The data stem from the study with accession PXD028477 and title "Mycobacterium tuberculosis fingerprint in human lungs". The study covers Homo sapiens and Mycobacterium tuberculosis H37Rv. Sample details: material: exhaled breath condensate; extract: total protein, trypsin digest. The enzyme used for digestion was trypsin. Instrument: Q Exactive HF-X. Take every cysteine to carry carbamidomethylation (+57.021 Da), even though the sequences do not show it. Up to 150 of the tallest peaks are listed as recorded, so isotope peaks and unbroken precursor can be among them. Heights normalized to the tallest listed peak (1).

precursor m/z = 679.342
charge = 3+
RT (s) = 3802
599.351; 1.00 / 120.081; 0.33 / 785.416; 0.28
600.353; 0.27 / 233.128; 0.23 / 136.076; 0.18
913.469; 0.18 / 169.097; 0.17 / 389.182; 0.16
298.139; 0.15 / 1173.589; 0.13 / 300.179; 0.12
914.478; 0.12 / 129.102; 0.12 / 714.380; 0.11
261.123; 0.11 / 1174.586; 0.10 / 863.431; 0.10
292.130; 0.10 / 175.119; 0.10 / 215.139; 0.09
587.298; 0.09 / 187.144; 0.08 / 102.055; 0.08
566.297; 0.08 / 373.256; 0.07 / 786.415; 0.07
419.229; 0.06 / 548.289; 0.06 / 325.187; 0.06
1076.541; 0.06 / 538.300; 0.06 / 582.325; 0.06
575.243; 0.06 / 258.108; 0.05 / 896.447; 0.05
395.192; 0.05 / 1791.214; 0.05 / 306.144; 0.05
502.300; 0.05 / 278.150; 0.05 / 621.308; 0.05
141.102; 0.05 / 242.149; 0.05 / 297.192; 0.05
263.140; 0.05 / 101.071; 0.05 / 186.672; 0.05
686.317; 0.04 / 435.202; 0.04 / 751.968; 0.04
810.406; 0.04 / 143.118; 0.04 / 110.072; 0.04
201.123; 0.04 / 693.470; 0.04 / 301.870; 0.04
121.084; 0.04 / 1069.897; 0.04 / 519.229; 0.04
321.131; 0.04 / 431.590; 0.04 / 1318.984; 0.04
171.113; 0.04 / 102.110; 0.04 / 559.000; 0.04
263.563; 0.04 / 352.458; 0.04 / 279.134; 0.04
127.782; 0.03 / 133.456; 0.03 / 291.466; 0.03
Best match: LTFGFPAEPYQADPEVVR, 99%
Mods: none
Formula: C95H138N22O28
Calculated monoisotopic mass: 2035.0051 Da
Taxon: Mycobacterium tuberculosis
Residues whose order the peaks leave open: L1-T2, F3-G4, P6-E8
Fragment ions:
y1 +R	175.119
y3 +VV	373.256
y4 +E	502.300
y5 +P	599.351
y5++	300.179
y6 +D	714.380
y7 +A	785.416
y8 +Q	913.469
y9 +Y	1076.541
y10 +P	1173.589
y10++	587.298
b2 +LT	215.139
b4 +FG	419.229
b5 +F	566.297
b8 +PAE	863.431
y5-NH3	582.325
y8-NH3	896.447
b5-H2O	548.289
a2	187.144
a5	538.300
int PA-CO	141.102
int PA	169.097
int PY-CO	233.128
int PY	261.123
int YQ	292.130
int PAE	298.139
int TFG	306.144
int PYQ	389.182
int PAEP	395.192
int PYQAD	575.243
int PAEPYQ	686.317
imm Q	101.071
imm E	102.055
imm F	120.081
imm Y	136.076
imm F isotope	121.084
y5 isotope	600.353
y7 isotope	786.415
y8 isotope	914.478
y10 isotope	1174.586